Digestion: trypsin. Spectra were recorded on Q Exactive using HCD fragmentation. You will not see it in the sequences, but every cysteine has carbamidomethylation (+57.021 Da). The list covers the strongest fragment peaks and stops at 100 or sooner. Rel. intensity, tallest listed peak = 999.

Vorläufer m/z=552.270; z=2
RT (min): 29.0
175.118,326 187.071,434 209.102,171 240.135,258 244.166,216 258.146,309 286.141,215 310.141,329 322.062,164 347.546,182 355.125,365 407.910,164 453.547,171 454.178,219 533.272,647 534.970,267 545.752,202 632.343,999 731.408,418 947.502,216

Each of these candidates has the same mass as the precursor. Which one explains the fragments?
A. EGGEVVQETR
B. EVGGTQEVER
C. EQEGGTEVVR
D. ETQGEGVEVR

It's A: EGGEVVQETR.

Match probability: 99%
What each peak is: 632.34 y5+, 533.27 y4+, 187.07 b2+, 731.41 y6+, 355.13 b4-H2O+, 175.12 y1+, 286.14 internal GEV